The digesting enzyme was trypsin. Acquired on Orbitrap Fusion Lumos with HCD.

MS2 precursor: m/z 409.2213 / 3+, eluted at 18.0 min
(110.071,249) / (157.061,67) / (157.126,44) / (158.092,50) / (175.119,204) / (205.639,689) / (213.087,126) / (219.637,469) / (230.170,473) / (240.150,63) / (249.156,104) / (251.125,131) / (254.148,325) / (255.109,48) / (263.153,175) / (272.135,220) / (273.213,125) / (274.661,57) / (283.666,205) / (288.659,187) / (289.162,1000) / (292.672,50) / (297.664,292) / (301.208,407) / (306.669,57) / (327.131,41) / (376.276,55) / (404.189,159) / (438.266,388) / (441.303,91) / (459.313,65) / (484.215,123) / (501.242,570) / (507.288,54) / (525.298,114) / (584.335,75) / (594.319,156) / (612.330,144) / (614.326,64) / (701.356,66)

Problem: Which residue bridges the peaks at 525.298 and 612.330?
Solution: Gap of 87.032 observed, consistent with residue mass 87.032 for serine (S).

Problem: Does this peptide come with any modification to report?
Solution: Yes. The peptide carries the following: a TMT 6/10/11-plex tag on the N-terminus.

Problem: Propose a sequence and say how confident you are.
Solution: [TMT6plex]-AHSSLPDNR - 99%

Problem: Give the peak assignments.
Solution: 289.162 (y_2+), 501.242 (y_4+), 230.170 (whole tag), 219.637 (b_2++), 301.208 (b_1+), 438.266 (b_2+), 254.148 (b_3-H2O++), 297.664 (b_4-H2O++), 110.071 (immonium H), 272.135 (y_2-NH3+), 175.119 (y_1+), 263.153 (b_3++), 404.189 (y_3+), 594.319 (b_4-H2O+), 612.330 (b_4+), 251.125 (y_4++), 213.087 (int. PD), 273.213 (a_1+), 484.215 (y_4-NH3+), 525.298 (b_3+), 584.335 (a_4+), 701.356 (y_6+), 614.326 (y_5+), 306.669 (b_4++), 507.288 (b_3-H2O+), 158.092 (y_1-NH3+), 327.131 (int. PDN)

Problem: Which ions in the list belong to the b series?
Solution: b1, b2, b3 and b4.

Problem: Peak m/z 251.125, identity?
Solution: m/z 251.125 is due to y_4++, that is, the last 4 residues (PDNR), charge 2+.